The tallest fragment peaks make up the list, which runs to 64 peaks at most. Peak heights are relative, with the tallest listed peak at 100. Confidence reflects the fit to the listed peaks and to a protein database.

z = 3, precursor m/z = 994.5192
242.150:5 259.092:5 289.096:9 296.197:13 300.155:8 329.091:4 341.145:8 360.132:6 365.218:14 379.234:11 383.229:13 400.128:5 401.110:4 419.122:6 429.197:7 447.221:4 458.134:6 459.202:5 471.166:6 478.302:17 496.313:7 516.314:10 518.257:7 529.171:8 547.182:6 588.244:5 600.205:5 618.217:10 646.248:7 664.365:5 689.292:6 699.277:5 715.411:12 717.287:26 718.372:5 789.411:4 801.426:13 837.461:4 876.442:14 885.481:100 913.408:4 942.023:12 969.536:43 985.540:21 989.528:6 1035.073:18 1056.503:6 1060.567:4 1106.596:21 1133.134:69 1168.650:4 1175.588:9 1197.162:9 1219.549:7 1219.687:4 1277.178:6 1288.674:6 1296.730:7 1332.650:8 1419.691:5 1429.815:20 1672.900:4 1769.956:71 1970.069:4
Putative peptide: AVEEC[Carbamidomethyl]GAPVVSIPGGEPLLHPQIDEIVR, probability 0.99
Chemical formula: C131H213N35O42S
Calculated mass: 2980.5328 Da
Matched intensity: 72%
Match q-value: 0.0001
Source protein: Slr1507 protein (slr1507, P73947)
Protein positions: 89-116
Neutral mass: 2980.536 Da
Order not fixed by the main ion series: A1-E3, P8-V9, G14-E16, P17-L18, P21-D24, E25-R28
Peak annotations: 516.314 [y4]; 969.536 [y8]; 1106.596 [y9]; 1219.687 [y10]; 1429.815 [y12]; 715.411 [y12++]; 1672.900 [y15]; 1769.956 [y16]; 885.481 [y16++]; 942.023 [y17++]; 1970.069 [y18]; 985.540 [y18++]; 1035.073 [y19++]; 1133.134 [y21++]; 1168.650 [y22++]; 1197.162 [y23++]; 1277.178 [y24++]; 300.155 [b3]; 429.197 [b4]; 646.248 [b6]; 717.287 [b7]; 913.408 [b9]; 699.277 [b7-H2O]; 689.292 [a7]; 242.150 [internal QI]; 259.092 [internal EE]; 289.096 [internal C[Carbamidomethyl]GA]; 296.197 [internal PVV]; 341.145 [internal PGGE]; 383.229 [internal PVVS]; 401.110 [internal EEC[Carbamidomethyl]-H2O]; 419.122 [internal EEC[Carbamidomethyl]]; 496.313 [internal PVVSI]

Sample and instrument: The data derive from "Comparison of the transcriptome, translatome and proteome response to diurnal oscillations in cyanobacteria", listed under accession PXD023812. The sample was taken from Synechocystis sp. PCC 6803 substr. GT-I. The sample: strain: PCC 6803 substrain GT-I; material: cells; medium: BG-11; setting: turbidostat photobioreactor, artificial day-night light regime, 7% CO2. Proteins were subjected to digestion with trypsin. Spectra were acquired by HCD fragmentation; the instrument was Q Exactive HF.